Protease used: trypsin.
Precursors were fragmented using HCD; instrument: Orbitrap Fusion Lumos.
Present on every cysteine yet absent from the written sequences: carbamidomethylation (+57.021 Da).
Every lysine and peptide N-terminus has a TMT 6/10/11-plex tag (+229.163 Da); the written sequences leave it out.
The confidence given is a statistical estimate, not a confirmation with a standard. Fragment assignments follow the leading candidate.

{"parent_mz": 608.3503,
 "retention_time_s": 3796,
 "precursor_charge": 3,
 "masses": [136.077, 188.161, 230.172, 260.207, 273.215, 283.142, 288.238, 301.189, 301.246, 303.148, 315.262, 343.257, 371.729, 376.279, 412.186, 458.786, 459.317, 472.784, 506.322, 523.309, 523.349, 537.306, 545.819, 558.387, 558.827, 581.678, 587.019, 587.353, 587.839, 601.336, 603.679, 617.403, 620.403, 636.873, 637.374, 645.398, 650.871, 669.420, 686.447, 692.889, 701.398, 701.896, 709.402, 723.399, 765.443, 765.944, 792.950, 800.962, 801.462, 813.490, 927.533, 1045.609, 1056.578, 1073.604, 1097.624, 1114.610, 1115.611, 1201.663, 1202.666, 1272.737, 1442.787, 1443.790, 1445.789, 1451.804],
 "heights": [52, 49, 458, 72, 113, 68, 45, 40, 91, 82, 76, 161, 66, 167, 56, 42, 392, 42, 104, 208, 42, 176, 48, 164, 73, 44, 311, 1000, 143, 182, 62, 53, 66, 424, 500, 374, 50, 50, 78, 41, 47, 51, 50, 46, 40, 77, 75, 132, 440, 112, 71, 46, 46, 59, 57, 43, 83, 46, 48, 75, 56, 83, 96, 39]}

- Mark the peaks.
  376.279 y(1) +K, 343.257 b(1) +L, 506.322 b(2) +Y, 472.784 b(6)^2, 1073.604 b(7) +E, 537.306 b(7)^2, 1201.663 b(8) +Q, 601.336 b(8)^2, 650.871 b(9)^2 +V, 459.317 y(2)-CH4SO, 558.387 y(3)-CH4SO, 686.447 y(4)-CH4SO, 1097.624 y(8)-CH4SO, 645.398 b(3)-NH3, 371.729 b(4)-NH3^2, 813.490 b(5)-NH3, 927.533 b(6)-NH3, 1056.578 b(7)-NH3, 315.262 a(1), 1045.609 a(7), 587.019 prec-CH4SO^3, 283.142 internal PAN, 412.186 internal PANE, 136.077 imm Y, 230.172 tag ion, 1202.666 b(8)+i

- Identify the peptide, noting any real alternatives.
  1. LYRPANEQVM[Oxidation]K - high, 99%

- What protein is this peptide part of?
  Large ribosomal subunit protein bL20 (rplT, B8FZK2), residues 31 to 41.

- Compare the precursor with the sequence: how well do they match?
  Referenced to the computed m/z of 608.3465, the error is +6.2 ppm.